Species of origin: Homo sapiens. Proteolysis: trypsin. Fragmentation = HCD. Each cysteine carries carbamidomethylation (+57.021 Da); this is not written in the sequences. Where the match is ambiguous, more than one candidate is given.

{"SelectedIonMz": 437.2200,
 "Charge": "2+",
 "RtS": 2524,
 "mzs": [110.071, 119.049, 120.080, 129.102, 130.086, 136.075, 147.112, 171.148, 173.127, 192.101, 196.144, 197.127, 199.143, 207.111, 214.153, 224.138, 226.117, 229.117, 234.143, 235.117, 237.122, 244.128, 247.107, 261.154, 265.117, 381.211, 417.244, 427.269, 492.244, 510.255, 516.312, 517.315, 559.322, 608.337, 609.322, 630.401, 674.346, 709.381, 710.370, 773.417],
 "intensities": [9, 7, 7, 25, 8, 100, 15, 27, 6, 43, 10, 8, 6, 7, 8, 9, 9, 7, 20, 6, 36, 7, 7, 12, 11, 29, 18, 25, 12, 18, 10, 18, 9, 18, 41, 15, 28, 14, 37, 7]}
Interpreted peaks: y1 +K (147.112) | y2 +S (234.143) | y3 +F (381.211) | y4 +Q[+0.9840] (510.255) | y5 +V (609.322) | y6 +T (710.370) | b2 +YT (265.117) | y1-H2O (129.102) | y1-NH3 (130.086) | y4-H2O (492.244) | b2-H2O (247.107) | a2 (237.122) | internal-VQ[+0.9840] (229.117) | imm F (120.080) | imm Y (136.075)
Match: YTVQ[+0.9840]FSK
Reliability: high
Elemental formula: C41H60N8O13
Calculated mass: 872.4280 Da
Share of listed intensity explained: 53%
Protein: Cell division cycle and apoptosis regulator protein 1 (CCAR1, Q8IX12)
Position in protein: 362-368
Species: Homo sapiens
Order not fixed by the main ion series: none